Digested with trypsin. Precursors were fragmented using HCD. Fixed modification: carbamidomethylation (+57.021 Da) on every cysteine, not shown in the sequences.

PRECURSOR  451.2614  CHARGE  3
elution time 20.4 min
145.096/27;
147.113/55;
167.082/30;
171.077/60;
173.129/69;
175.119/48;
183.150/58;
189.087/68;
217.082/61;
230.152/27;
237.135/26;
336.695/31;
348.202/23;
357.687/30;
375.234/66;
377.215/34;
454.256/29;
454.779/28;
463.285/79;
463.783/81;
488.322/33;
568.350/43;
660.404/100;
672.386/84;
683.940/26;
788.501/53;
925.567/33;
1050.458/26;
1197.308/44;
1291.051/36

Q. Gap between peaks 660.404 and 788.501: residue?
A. The spacing comes out at 128.097. That corresponds to lysine (K), residue mass 128.095.

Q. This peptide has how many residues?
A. It contains 12 residues.

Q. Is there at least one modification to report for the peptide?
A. No, nothing to report.

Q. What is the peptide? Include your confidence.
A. TDPIHKATIISR
Posterior probability: 99%
Other candidates: n/a

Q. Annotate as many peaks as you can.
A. [(175.119, "y1"), (189.087, "a2"), (217.082, "b2"), (348.202, "int(PIH)"), (375.234, "y3"), (463.285, "y8²⁺"), (463.783, "y8²⁺ M+1"), (488.322, "y4"), (568.350, "y10²⁺"), (660.404, "y6"), (788.501, "y7"), (925.567, "y8")]

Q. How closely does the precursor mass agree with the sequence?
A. Using the theoretical m/z of 451.2613, one obtains an error of +0.3 ppm.

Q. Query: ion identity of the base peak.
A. That peak, m/z 660.404, is y6: the last 6 residues (ATIISR), charge 1+.